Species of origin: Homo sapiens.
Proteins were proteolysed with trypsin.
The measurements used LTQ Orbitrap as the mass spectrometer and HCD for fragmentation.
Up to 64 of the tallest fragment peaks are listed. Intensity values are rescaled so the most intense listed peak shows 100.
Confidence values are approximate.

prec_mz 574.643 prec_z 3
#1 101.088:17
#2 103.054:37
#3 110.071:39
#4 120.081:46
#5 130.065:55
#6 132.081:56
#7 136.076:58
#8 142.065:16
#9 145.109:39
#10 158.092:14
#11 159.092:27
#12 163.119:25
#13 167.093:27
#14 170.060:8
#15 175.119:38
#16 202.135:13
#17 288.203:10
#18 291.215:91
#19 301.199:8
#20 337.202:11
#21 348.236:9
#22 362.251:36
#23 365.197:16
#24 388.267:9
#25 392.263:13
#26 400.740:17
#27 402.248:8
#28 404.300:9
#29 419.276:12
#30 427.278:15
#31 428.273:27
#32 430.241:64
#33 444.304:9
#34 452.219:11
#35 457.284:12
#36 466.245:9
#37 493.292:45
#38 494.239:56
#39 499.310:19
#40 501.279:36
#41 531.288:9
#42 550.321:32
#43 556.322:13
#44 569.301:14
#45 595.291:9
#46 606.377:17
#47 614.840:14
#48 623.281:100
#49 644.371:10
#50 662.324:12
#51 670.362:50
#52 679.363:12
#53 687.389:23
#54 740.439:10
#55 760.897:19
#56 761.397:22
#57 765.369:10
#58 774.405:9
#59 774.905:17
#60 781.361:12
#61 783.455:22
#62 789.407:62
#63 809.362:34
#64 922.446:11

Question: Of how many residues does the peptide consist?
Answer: 12 amino acid residues.

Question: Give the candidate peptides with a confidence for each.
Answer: [iTRAQ4plex]-GYEEWLLNEIRR (0.99)

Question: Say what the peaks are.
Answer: b4 = 623.281 | imm(Y) = 136.076 | b3 = 494.239 | y5-NH3 = 670.362 | intact tag = 145.109 | y1 = 175.119 | b5 = 809.362 | y8(2+) = 550.321 | imm(W) = 159.092 | y5 = 687.389 | y6-NH3 = 783.455 | y11(2+) 13C = 761.397 | y11(2+) = 760.897 | y6(2+) = 400.740 | b11(2+) 13C = 774.905 | b2 = 365.197 | y3-NH3 = 427.278 | y9(2+) = 614.840 | y1-NH3 = 158.092 | y4-NH3 = 556.322 | y10(2+) = 679.363 | y7(2+) = 457.284 | a5 = 781.361 | b6 = 922.446 | a2 = 337.202 | b11(2+) = 774.405 | y3 = 444.304 | a3 = 466.245

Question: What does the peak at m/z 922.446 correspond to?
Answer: m/z 922.446 is identified as b6, representing the first 6 residues (GYEEWL), charge 1+.

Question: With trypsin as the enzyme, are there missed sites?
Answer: The enzyme failed to cut after R11, giving a count of 1.